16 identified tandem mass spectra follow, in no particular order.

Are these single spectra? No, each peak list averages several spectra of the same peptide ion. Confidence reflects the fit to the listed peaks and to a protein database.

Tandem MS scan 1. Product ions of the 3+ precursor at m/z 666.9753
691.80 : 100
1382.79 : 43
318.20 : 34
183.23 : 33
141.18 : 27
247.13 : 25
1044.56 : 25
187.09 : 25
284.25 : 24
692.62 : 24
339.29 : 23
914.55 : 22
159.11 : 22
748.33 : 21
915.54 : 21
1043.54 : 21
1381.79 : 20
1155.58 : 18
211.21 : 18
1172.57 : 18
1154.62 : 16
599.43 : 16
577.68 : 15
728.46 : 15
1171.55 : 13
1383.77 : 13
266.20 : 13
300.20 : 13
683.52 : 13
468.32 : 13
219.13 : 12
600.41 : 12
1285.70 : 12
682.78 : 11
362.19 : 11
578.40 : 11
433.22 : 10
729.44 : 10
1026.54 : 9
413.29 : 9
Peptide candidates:
1. ADMDALPLQ(+0.98)ESVEWEHK [0.99]
Annotation: y2 at 284.25 | y3 at 413.29 | y4 at 599.43 | y5 at 728.46 | y7 at 914.55 | y8 at 1043.54 | y10 at 1285.70 | y11 at 1382.79 | y12 2+ at 748.33 | b2 at 187.09 | b3 at 318.20 | b4 at 433.22 | y2-H2O at 266.20 | y8-NH3 at 1026.54 | b3-H2O or y4 2+ at 300.20 | y11 2+ or b13-H2O 2+ at 691.80 | b11-H2O or y9-H2O at 1154.62 | y9-NH3 or b11-NH3 at 1155.58 | y9 or b11 at 1172.57 | y11 M+1 at 1383.77

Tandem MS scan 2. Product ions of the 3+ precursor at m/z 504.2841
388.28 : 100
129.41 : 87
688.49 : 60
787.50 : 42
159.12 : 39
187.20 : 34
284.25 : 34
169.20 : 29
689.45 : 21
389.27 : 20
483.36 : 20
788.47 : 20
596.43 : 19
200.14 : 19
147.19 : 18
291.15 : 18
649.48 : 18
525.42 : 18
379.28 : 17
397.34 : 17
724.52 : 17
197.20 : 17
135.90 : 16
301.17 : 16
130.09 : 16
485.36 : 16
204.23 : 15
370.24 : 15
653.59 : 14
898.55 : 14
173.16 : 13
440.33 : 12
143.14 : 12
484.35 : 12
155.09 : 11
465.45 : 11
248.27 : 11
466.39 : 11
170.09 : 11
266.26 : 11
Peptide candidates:
1. AKPVSIQVWNPSGK [0.99]
Annotation: y1 at 147.19 | y2 at 204.23 | y3 at 291.15 | y4 at 388.28 | y6 at 688.49 | y7 at 787.50 | b2 at 200.14 | b5 at 483.36 | b6 at 596.43 | b7 at 724.52 | y2-NH3 at 187.20 | y4-H2O at 370.24 | y8-NH3 at 898.55 | b4-NH3 at 379.28 | immonium W at 159.12 | y4 M+1 at 389.27 | y6 M+1 at 689.45 | y7 M+1 at 788.47

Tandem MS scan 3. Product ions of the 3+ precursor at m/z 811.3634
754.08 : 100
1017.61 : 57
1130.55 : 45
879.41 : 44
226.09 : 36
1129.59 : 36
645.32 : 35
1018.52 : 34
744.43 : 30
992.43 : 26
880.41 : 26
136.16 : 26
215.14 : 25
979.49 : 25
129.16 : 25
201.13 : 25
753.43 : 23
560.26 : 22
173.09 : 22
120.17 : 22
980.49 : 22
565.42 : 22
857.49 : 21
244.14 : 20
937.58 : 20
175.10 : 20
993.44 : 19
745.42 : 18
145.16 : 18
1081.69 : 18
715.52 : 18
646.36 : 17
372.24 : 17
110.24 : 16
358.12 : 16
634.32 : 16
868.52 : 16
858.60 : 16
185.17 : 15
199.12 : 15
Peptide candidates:
1. ATPQ(+0.98)C(+57.02)ESFMHLHLGFDAENAR [0.90]
Annotation: y1 at 175.10 | y5 at 560.26 | y8 at 879.41 | y9 at 992.43 | y10 2+ at 565.42 | y16 2+ at 937.58 | y17 2+ at 1017.61 | y19 2+ at 1130.55 | y19 3+ at 754.08 | b2 at 173.09 | b20 3+ at 753.43 | a2 at 145.16 | b20 2+ or y10 at 1129.59 | immonium F at 120.17 | y8 M+1 at 880.41 | y9 M+1 at 993.44

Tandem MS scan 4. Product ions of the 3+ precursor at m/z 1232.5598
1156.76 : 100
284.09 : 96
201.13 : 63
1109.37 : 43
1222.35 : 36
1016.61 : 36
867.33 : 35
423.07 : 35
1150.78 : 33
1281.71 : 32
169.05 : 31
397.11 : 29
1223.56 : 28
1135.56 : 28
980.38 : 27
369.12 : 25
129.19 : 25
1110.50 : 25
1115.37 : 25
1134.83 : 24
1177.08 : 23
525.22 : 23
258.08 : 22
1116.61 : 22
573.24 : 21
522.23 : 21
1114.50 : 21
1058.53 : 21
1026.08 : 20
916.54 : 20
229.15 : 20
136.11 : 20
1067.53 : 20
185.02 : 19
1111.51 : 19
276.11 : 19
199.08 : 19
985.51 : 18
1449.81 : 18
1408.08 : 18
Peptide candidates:
1. DIPADLQEM(+15.99)AQDYHVQM(+15.99)LETIIELDDDVM(+15.99)EK [0.90]
Annotation: y2 at 276.11 | y3 at 423.07 | y4 at 522.23 | y7 at 867.33 | y8 at 980.38 | y9 at 1109.37 | y10 at 1222.35 | y19 2+ at 1177.08 | y23 2+ at 1408.08 | y29 3+ at 1156.76 | b2 at 229.15 | b4 at 397.11 | b4 2+ at 199.08 | y2-H2O at 258.08 | a2 at 201.13 | a4 at 369.12 | immonium Y at 136.11 | y9 M+1 at 1110.50

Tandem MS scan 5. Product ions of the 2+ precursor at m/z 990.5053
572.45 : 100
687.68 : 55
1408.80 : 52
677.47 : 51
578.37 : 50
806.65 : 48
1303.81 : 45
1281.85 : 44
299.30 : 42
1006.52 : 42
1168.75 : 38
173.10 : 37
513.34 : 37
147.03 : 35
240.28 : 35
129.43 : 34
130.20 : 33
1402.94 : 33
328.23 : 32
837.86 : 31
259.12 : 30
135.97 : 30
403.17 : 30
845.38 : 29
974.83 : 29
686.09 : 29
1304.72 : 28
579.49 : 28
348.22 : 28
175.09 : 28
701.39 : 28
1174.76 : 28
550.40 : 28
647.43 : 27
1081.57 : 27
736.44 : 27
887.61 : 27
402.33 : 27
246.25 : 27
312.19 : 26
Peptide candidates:
1. AINAAHVEAESAEN(+0.98)GIGVVK [0.99]
Annotation: y1 at 147.03 | y2 at 246.25 | y4 at 402.33 | y6 at 572.45 | y7 at 687.68 | y9 at 887.61 | y10 at 974.83 | y12 at 1174.76 | y13 at 1303.81 | y14 at 1402.94 | b3 at 299.30 | b6 at 578.37 | b7 at 677.47 | b8 at 806.65 | b10 at 1006.52 | b13 2+ at 647.43 | b14 at 1408.80 | a6 at 550.40 | y13 M+1 at 1304.72

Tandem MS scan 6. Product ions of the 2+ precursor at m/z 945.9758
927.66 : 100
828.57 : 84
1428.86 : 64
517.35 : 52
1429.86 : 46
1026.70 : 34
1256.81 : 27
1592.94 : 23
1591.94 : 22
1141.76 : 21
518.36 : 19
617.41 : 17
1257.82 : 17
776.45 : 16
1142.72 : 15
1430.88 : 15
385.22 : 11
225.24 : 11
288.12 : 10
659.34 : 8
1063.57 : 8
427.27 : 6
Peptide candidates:
1. AVEYGDDDVVVLVDQVR [0.99]
Annotation: y4 at 517.35 | y7 at 828.57 | y8 at 927.66 | y9 at 1026.70 | y10 at 1141.76 | y11 at 1256.81 | y13 at 1428.86 | y14 at 1591.94 | b10 at 1063.57 | y3-NH3 at 385.22 | b6-H2O at 617.41 | y4 M+1 at 518.36 | y10 M+1 at 1142.72 | y11 M+1 at 1257.82 | y13 M+1 at 1429.86 | y14 M+1 at 1592.94

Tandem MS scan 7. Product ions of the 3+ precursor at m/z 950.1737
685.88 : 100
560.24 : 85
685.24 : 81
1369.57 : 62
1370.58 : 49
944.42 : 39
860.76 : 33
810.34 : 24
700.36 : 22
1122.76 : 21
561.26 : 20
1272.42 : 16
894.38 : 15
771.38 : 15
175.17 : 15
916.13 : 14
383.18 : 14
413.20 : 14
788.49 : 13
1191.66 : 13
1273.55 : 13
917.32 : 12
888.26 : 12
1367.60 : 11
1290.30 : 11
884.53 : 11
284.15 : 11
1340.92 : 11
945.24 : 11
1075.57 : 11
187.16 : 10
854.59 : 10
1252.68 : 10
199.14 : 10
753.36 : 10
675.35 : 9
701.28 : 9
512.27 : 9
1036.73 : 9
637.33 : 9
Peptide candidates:
1. APTPTHTAAAVALAAHDSSGHLAPLTITR [0.90]
Annotation: y1 at 175.17 | y6 at 700.36 | y7 at 771.38 | y8 at 884.53 | y12 at 1252.68 | y13 at 1367.60 | y15 2+ at 788.49 | y18 2+ at 916.13 | y21 2+ at 1036.73 | y23 2+ at 1122.76 | y26 2+ at 1290.30 | y26 3+ at 860.76 | y27 2+ at 1340.92 | y27 3+ at 894.38 | b14 2+ at 637.33 | y7-H2O or y14 2+ at 753.36 | prec-H2O 3+ at 944.42 | y6 M+1 at 701.28

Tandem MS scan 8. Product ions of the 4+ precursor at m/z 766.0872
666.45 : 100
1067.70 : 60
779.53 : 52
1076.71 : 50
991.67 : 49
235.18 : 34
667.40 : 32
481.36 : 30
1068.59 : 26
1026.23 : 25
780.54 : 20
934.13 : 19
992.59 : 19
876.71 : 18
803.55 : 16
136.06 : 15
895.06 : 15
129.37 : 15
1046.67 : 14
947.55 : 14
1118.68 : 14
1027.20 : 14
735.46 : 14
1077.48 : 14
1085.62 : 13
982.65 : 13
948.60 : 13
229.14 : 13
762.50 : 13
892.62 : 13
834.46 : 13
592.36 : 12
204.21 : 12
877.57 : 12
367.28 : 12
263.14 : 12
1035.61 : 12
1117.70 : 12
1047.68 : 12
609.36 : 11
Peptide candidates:
1. DFTFDELSHC(+57.02)THDFNDSTLIGQGGYGK [0.99]
Annotation: y2 at 204.21 | y3 at 367.28 | y5 at 481.36 | y6 at 609.36 | y7 at 666.45 | y8 at 779.53 | y9 at 892.62 | b2 at 263.14 | b13 2+ at 803.55 | b16 2+ at 991.67 | b18 2+ at 1085.62 | y6-NH3 at 592.36 | y8-NH3 at 762.50 | b16-H2O 2+ at 982.65 | b17-H2O 2+ at 1026.23 | b18-H2O 2+ at 1076.71 | a2 at 235.18 | b15 2+ or y25 3+ at 934.13 | immonium Y at 136.06 | y7 M+1 at 667.40 | y8 M+1 at 780.54

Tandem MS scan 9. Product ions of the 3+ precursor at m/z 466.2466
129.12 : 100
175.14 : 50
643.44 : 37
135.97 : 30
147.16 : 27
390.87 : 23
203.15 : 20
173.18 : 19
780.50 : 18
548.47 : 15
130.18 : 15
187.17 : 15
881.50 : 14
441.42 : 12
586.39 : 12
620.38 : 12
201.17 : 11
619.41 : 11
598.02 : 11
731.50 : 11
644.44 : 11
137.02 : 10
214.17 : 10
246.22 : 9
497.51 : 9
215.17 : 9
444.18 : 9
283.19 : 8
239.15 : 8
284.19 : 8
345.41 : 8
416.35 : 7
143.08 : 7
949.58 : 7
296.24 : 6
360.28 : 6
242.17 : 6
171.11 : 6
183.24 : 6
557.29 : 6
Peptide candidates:
1. AMVTLTHGPENVK [0.99]
Annotation: y1 at 147.16 | y2 at 246.22 | y3 at 360.28 | y5 at 586.39 | y6 at 643.44 | y7 at 780.50 | y7 2+ at 390.87 | y8 at 881.50 | y8 2+ at 441.42 | y10 2+ at 548.47 | y11 2+ at 598.02 | b2 at 203.15 | y1-H2O at 129.12 | a2 at 175.14 | y6 M+1 at 644.44

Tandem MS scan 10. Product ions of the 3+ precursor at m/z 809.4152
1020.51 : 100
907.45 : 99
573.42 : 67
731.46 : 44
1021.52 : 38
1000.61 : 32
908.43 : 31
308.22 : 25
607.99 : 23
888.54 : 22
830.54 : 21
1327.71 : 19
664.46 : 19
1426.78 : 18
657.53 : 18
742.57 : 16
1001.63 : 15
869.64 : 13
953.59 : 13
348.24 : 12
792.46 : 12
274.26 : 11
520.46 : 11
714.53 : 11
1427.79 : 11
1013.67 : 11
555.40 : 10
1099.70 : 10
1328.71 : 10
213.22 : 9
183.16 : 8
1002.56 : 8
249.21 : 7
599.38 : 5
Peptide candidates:
1. ARYNDGDDIPPLVIGVSAPQGSGK [0.90]
Annotation: y4 at 348.24 | y6 at 573.42 | y8 at 731.46 | y9 at 830.54 | y11 at 1000.61 | y12 at 1099.70 | b7 at 792.46 | b8 at 907.45 | b9 at 1020.51 | b11 2+ at 607.99 | b12 at 1327.71 | b12 2+ at 664.46 | b13 at 1426.78 | y3-NH3 at 274.26 | y6-H2O at 555.40 | b8 M+1 at 908.43 | y11 M+1 at 1001.63 | b9 M+1 at 1021.52 | b12 M+1 at 1328.71 | b13 M+1 at 1427.79

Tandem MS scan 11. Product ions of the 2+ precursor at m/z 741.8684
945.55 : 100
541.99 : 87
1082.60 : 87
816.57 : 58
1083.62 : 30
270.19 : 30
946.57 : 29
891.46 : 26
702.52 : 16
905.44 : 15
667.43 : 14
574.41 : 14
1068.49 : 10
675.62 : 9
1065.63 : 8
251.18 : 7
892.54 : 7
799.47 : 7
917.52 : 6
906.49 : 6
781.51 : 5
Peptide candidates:
1. DATLHENQQSLAR [0.90]
Annotation: y5 at 574.41 | y6 at 702.52 | y7 at 816.57 | y8 at 945.55 | y9 at 1082.60 | y9 2+ at 541.99 | b6 at 667.43 | b7 at 781.51 | y7-NH3 at 799.47 | y9-NH3 at 1065.63 | y12-H2O 2+ at 675.62 | b3-H2O at 270.19 | b8-H2O at 891.46 | y8 M+1 at 946.57 | y9 M+1 at 1083.62

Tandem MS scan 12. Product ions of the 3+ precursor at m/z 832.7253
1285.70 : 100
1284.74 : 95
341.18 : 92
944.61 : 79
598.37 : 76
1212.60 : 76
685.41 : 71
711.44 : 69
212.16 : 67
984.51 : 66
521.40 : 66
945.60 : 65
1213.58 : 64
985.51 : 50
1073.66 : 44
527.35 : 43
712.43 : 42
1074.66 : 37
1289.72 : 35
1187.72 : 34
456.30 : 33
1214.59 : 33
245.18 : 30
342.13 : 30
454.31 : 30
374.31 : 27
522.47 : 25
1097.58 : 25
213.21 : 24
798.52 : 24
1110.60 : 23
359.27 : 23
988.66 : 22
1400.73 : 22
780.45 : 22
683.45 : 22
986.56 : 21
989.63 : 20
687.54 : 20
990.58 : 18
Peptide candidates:
1. C(+57.02)THGAAISGELDPNELFYFQAR [0.99]
Annotation: y3 at 374.31 | y4 at 521.40 | y7 at 944.61 | y8 at 1073.66 | y9 at 1187.72 | y10 at 1284.74 | b4 at 456.30 | b5 at 527.35 | b6 at 598.37 | b7 at 711.44 | b8 at 798.52 | b10 at 984.51 | b11 at 1097.58 | b12 at 1212.60 | b18 2+ at 988.66 | b8-H2O at 780.45 | a7 at 683.45 | y4 M+1 at 522.47 | b10 M+1 at 985.51 | y8 M+1 at 1074.66 | b12 M+1 at 1213.58

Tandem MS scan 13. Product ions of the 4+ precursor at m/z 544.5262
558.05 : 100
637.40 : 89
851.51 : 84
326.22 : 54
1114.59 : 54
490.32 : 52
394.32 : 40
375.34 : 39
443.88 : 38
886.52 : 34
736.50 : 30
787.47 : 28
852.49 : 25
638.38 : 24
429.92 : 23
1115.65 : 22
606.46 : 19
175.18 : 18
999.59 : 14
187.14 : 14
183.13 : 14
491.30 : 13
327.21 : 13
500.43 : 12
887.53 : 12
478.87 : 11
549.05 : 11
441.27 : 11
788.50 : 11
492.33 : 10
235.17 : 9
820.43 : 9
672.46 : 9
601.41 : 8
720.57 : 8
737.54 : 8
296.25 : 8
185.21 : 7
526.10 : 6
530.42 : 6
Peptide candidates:
1. ASHPHAADVLDPLDVFDTVR [0.99]
Annotation: y1 at 175.18 | y3 at 375.34 | y4 at 490.32 | y5 at 637.40 | y6 at 736.50 | y7 at 851.51 | b3 at 296.25 | b5 at 530.42 | b6 at 601.41 | b7 at 672.46 | b8 at 787.47 | b8 2+ at 394.32 | b9 at 886.52 | b9 2+ at 443.88 | b10 at 999.59 | b10 2+ at 500.43 | b11 at 1114.59 | b11 2+ at 558.05 | b12 2+ at 606.46 | b14 2+ at 720.57 | b11-H2O 2+ at 549.05 | y4 M+1 at 491.30 | y5 M+1 at 638.38 | y6 M+1 at 737.54 | b8 M+1 at 788.50 | y7 M+1 at 852.49 | b9 M+1 at 887.53 | b11 M+1 at 1115.65

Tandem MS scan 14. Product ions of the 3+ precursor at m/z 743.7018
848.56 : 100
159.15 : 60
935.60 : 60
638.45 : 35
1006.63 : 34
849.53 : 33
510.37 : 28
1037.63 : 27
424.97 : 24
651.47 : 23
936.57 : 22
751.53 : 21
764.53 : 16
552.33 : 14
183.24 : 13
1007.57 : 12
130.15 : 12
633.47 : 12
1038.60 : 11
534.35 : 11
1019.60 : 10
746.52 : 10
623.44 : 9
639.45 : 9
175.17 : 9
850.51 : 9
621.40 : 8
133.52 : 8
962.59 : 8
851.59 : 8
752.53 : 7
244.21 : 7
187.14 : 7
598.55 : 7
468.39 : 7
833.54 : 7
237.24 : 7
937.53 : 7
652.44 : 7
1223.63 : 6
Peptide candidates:
1. EWVHVLSEGWASPLQGFMR [0.99]
Annotation: y1 at 175.17 | y4 at 510.37 | y5 at 638.45 | y6 at 751.53 | y7 at 848.56 | y7 2+ at 424.97 | y8 at 935.60 | y8 2+ at 468.39 | y9 at 1006.63 | b4 at 552.33 | b5 at 651.47 | b6 at 764.53 | b9 at 1037.63 | b10 at 1223.63 | y5-NH3 at 621.40 | b4-H2O at 534.35 | b5-H2O at 633.47 | b6-H2O at 746.52 | b7-H2O at 833.54 | a5 at 623.44 | immonium W at 159.15 | y5 M+1 at 639.45 | b5 M+1 at 652.44 | y6 M+1 at 752.53 | y7 M+1 at 849.53 | y8 M+1 at 936.57 | y9 M+1 at 1007.57 | b9 M+1 at 1038.60

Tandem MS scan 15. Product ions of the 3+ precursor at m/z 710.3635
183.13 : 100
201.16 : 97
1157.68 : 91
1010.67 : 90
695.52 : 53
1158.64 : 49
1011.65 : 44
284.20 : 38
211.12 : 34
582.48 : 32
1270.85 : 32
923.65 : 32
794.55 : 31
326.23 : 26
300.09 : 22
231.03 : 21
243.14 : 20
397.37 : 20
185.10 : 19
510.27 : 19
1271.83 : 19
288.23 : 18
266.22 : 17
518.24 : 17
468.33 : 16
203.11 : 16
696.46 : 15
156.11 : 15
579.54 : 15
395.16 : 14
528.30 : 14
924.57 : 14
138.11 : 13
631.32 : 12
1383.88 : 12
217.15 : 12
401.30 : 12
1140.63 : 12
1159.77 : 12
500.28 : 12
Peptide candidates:
1. EVDDSAELLFSEVLNALHK [0.99]
Annotation: y2 at 284.20 | y3 at 397.37 | y4 at 468.33 | y5 at 582.48 | y6 at 695.52 | y7 at 794.55 | y8 at 923.65 | y9 at 1010.67 | y10 at 1157.68 | y10 2+ at 579.54 | y11 at 1270.85 | y12 at 1383.88 | y2-H2O at 266.22 | b2-H2O at 211.12 | b3-H2O at 326.23 | b5-H2O at 528.30 | a2 at 201.16 | a5 at 518.24 | y6 M+1 at 696.46 | y8 M+1 at 924.57 | y9 M+1 at 1011.65 | y10 M+1 at 1158.64 | y11 M+1 at 1271.83

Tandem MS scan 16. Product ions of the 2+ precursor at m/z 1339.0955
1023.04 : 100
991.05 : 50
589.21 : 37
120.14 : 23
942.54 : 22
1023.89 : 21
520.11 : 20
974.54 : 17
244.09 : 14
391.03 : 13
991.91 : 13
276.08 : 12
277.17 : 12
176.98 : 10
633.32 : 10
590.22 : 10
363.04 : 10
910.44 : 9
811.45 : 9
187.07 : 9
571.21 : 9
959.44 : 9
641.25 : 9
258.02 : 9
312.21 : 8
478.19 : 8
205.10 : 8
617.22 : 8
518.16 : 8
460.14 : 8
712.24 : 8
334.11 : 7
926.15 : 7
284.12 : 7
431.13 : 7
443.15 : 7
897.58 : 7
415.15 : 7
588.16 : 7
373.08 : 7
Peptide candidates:
1. DAGFELPPPGEYAVGM(+15.99)FFM(+15.99)PTDEK [0.90]
Annotation: y2 at 276.08 | y5 at 589.21 | y16 2+ at 926.15 | y17 2+ at 974.54 | y18 2+ at 1023.04 | b2 at 187.07 | b3 at 244.09 | b5 at 520.11 | b6 at 633.32 | y2-H2O at 258.02 | y5-H2O at 571.21 | b7-H2O at 712.24 | a4 at 363.04 | y3 or b4 at 391.03 | immonium F at 120.14 | y5 M+1 at 590.22

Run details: The origin of the sample is Zea mays. The experiment used HCD for fragmentation. Fragments were measured at unit resolution, so match them within 0.5 m/z.